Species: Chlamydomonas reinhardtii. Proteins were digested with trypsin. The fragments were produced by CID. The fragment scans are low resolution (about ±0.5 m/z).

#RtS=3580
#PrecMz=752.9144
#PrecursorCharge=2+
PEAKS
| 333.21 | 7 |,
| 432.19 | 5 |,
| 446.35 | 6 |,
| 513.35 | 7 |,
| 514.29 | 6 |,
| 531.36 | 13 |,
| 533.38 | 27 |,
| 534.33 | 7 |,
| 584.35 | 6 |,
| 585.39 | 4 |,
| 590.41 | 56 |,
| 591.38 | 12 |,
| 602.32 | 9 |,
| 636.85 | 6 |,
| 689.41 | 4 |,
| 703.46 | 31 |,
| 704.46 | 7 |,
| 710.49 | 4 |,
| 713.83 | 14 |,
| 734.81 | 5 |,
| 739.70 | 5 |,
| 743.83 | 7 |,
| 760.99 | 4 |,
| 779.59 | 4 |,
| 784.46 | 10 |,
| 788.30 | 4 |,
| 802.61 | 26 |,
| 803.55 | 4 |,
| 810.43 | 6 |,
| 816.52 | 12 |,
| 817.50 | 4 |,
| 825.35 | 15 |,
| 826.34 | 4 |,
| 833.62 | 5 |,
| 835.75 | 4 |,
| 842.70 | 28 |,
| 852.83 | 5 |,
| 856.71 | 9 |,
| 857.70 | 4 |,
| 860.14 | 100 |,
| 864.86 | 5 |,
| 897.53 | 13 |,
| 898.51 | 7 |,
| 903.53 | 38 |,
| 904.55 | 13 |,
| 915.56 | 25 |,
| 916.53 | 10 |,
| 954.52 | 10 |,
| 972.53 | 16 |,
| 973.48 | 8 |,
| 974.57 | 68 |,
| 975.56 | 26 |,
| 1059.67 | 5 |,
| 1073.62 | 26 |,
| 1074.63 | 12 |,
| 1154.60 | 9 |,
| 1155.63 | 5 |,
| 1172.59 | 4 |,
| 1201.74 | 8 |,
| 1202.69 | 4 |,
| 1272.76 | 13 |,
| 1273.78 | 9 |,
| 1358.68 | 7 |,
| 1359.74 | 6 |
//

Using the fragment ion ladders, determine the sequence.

Since the precursor at m/z 752.9144 has charge 2+, its neutral mass is 1503.814 Da.

y-ion series, C-terminus onward, starting at 19.018 (water plus a proton):
y2 333.21: +314.19 = a gap that could be K/Q + W
y3 446.35: +113.14 = L/I
y4 533.38: +87.03 = S
y5 590.41: +57.03 = G
y6 703.46: +113.05 = L/I
y7 816.52: +113.06 = L/I
y8 903.53: +87.01 = S
y9 974.57: +71.04 = A
y10 1073.62: +99.05 = V
y11 1201.74: +128.12 = K/Q
y12 1272.76: +71.02 = A
Remainder from the last y ion to MH+: 232.06 = a gap that could be M + T

b series, reading in from the N-terminus, initial value a proton (1.007):
b? 432.19: +431.18 = residues left unassigned
b? 531.36: +99.17 = V
b? 602.32: +70.96 = A
b? 689.41: +87.09 = S
b? 915.56: +226.15 = a gap that could be E + P, or L/I + L/I
b? 972.53: +56.97 = G
b? 1059.67: +87.14 = S
b? 1172.59: +112.92 = L/I
b? 1358.68: +186.09 = W
From the final b ion to the whole peptide (MH+ minus water): 128.13 = K/Q

What the steps support is [232.06 Da]A(K/Q)VASLLGSLW(K/Q); they leave the rest open. L = Leu or Ile.

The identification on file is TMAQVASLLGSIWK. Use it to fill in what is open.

TM accounts for the 232.06 gap (calc. 232.088).
Total: 1503.812 Da calculated, 1503.814 Da from the precursor.

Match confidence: very high, 99%
Peaks accounted for: 333.21 = y2 | 446.35 = y3 | 533.38 = y4 | 590.41 = y5 | 703.46 = y6 | 816.52 = y7 | 903.53 = y8 | 974.57 = y9 | 1073.62 = y10 | 1201.74 = y11 | 1272.76 = y12 | 636.85 = y12 2+ | 432.19 = b4 | 531.36 = b5 | 602.32 = b6 | 689.41 = b7 | 915.56 = b9 | 972.53 = b10 | 1059.67 = b11 | 1172.59 = b12 | 1358.68 = b13 | 513.35 = b5-H2O | 584.35 = b6-H2O | 784.46 = b8-H2O | 897.53 = b9-H2O | 954.52 = b10-H2O | 1154.60 = b12-H2O | 534.33 = y4 isotope | 591.38 = y5 isotope | 704.46 = y6 isotope | 817.50 = y7 isotope | 904.55 = y8 isotope | 916.53 = b9 isotope | 973.48 = b10 isotope | 975.56 = y9 isotope | 1074.63 = y10 isotope | 1202.69 = y11 isotope | 1273.78 = y12 isotope | 1359.74 = b13 isotope